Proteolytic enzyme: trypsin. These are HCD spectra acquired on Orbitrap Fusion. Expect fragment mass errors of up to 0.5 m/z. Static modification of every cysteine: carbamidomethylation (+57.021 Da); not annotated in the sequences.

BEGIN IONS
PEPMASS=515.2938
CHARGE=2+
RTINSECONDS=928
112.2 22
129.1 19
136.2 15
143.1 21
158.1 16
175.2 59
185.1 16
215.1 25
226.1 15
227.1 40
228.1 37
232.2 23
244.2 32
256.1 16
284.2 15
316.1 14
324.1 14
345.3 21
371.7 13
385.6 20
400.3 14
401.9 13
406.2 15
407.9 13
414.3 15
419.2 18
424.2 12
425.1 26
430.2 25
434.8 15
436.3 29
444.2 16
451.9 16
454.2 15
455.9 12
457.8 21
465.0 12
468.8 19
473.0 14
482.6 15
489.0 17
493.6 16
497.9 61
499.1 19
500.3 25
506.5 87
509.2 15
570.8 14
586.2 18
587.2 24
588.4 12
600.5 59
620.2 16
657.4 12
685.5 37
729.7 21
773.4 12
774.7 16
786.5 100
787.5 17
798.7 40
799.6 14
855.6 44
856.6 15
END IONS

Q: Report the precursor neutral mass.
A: It is 1028.573 Da, since (m/z − 1.00728) × 2 gives that value.

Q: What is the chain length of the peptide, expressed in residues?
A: The peptide has 10 residues.

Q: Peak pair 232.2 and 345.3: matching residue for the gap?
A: With a residue mass of 113.1, leucine or isoleucine (L/I) matches the gap of 113.1.

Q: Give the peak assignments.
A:
  175.2 y1
  232.2 y2
  345.3 y3
  600.5 y6
  786.5 y8
  244.2 b2
  430.2 b4
  685.5 b7
  855.6 b9
  158.1 y1-NH3
  226.1 b2-H2O
  227.1 b2-NH3
  284.2 b3-NH3
  506.5 precursor-H2O++
  787.5 y8 M+1
  856.6 b9 M+1

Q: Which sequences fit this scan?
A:
  SRGEGVVIGR [confident]

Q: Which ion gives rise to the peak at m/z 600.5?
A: m/z 600.5 is due to y6, that is, the last 6 residues (GVVIGR), charge 1+.

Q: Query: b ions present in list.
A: b2, b4, b7 and b9.